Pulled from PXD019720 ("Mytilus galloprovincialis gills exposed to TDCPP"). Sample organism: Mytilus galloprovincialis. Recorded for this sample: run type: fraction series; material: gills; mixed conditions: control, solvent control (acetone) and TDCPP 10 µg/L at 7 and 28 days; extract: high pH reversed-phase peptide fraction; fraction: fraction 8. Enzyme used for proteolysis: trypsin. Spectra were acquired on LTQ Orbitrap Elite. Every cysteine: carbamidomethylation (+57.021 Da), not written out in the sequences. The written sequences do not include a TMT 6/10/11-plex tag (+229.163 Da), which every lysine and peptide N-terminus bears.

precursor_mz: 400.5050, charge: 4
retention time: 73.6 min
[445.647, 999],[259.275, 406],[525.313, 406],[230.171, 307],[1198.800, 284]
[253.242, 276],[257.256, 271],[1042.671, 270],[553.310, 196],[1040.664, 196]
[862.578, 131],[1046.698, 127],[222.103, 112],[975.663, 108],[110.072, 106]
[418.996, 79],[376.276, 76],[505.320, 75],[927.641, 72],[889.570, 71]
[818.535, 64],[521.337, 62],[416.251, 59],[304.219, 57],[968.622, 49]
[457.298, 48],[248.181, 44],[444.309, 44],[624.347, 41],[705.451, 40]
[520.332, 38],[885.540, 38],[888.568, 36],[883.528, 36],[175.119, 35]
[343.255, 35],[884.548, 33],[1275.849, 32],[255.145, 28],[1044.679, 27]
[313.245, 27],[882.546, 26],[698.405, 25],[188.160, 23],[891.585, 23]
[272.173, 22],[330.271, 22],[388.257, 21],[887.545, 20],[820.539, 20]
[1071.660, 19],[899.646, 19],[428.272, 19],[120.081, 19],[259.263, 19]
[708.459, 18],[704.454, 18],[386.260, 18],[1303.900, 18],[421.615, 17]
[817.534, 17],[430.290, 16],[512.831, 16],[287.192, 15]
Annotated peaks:
110.072	immonium H
230.171	intact tag
376.276	y(1)
388.257	a(1)
416.251	b(1)
505.320	y(2)
525.313	a(2)
553.310	b(2)
624.347	b(3)
862.578	y(3)
975.663	y(4)
1046.698	y(5)
Peptide call: WHALKEK
Match confidence: confident, 99%
PTMs: only the fixed ones
Precursor error: -0.2 ppm
Explained intensity: 28%
From protein: Spectrin alpha (MGAL_10B045158, A0A8B6D810)
Residues: 881-887
Protein's organism: Mytilus galloprovincialis